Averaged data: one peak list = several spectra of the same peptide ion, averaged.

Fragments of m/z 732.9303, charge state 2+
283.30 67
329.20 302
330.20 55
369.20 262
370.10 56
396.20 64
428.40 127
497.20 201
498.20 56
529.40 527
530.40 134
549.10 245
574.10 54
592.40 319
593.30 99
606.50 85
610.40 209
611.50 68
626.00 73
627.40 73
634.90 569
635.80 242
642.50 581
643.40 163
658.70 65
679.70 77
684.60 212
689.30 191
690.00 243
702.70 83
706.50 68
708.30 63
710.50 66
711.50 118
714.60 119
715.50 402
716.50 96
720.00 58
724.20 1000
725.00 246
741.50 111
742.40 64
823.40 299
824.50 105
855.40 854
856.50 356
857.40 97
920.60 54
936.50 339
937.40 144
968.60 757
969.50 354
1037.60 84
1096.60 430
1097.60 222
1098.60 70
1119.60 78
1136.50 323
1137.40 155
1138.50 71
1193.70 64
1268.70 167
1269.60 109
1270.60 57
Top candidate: PVGDKLNVITVGPR (high)
Mods: none
Matched intensity: 78%
Cleavages seen: 11 of 13
Order taken from the database: G12-R14
Marked peaks: y3+ 329.20, y5+ 529.40, y6+ 642.50, y7+ 741.50, y8+ 855.40, y9+ 968.60, y10+ 1096.60, y10++ 549.10, y11++ 606.50, y12+ 1268.70, y12++ 634.90, y13++ 684.60, b4+ 369.20, b5+ 497.20, b6+ 610.40, b8+ 823.40, b9+ 936.50, b10+ 1037.60, b11+ 1136.50, y12-H2O++ 626.00, b6-H2O+ 592.40, b7-H2O+ 706.50, b11-NH3+ 1119.60, y4+ or y8++ 428.40, p-H2O++ 724.20, b4+ isotope 370.10, b5+ isotope 498.20, y5+ isotope 530.40, b6+ isotope 611.50, y6+ isotope 643.40, y7+ isotope 742.40, b8+ isotope 824.50, y8+ isotope 856.50, b9+ isotope 937.40, y9+ isotope 969.50, y10+ isotope 1097.60, b11+ isotope 1137.40, y12+ isotope 1269.60

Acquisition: This sample is of Homo sapiens origin. Acquired with CID fragmentation. Fragment masses are of low resolution, good to about 0.5 m/z.